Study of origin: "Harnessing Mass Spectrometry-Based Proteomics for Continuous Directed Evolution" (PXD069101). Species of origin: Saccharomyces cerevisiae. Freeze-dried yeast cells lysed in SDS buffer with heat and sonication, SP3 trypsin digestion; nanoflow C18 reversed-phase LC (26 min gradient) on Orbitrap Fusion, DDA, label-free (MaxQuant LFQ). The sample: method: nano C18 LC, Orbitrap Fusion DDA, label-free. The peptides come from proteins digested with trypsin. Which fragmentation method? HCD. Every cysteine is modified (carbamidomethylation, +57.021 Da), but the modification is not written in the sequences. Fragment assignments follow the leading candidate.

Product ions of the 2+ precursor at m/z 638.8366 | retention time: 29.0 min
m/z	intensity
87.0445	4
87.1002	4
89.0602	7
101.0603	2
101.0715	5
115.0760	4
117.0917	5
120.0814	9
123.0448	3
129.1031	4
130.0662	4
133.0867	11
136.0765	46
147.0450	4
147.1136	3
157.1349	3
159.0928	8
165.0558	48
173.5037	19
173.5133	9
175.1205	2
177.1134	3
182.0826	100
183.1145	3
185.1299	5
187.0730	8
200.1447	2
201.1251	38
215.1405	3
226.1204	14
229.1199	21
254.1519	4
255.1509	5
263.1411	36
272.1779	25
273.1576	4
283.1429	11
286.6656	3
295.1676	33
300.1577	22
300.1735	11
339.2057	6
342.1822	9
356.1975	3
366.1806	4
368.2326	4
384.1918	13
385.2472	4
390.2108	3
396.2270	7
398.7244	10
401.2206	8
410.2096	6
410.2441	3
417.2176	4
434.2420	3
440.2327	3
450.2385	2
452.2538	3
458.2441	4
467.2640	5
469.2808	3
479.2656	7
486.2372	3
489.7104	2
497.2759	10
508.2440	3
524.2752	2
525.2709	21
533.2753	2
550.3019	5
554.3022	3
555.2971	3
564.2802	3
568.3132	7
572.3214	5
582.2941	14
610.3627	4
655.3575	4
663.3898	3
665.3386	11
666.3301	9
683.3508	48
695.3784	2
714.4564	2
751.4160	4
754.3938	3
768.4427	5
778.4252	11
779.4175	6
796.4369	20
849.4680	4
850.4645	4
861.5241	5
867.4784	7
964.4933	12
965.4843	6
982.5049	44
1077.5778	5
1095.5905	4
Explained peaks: 182.0826 is y1 +Y; 295.1676 is y2 +L; 300.1735 is b2 +WL; 401.2206 is b3 +T; 458.2441 is b4 +G; 555.2971 is b5 +P; 683.3508 is b6 +Q; 796.4369 is b7 +L; 867.4784 is b8 +A; 982.5049 is b9 +D; 1095.5905 is b10 +L; 440.2327 is b4-18; 665.3386 is b6-18; 666.3301 is b6-17; 778.4252 is b7-18; 779.4175 is b7-17; 849.4680 is b8-18; 964.4933 is b9-18; 965.4843 is b9-17; 1077.5778 is b10-18; 272.1779 is a2; 655.3575 is a6; 768.4427 is a7; 157.1349 is internal-LA-28; 185.1299 is internal-LA; 187.0730 is internal-AD; 201.1251 is internal-DL-28; 215.1405 is internal-LT; 226.1204 is internal-PQ; 229.1199 is internal-DL; 283.1429 is internal-GPQ; 300.1577 is internal-LAD; 339.2057 is internal-PQL; 384.1918 is internal-TGPQ; 396.2270 is internal-GPQL; 410.2441 is internal-PQLA; 525.2709 is internal-PQLAD; 101.0715 is immonium Q; 136.0765 is immonium Y; 159.0928 is immonium W; 850.4645 is b8-18 isotope
Peptide call: WLTGPQLADLY
Probability correct: 0.99
Modifications: none
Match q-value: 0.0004
Protein: Enolase 1 (ENO1, P00924)
Position in protein: 273-283
Species: Saccharomyces cerevisiae
Neutral mass: 1275.659 Da
Specificity: one end was not made by the enzyme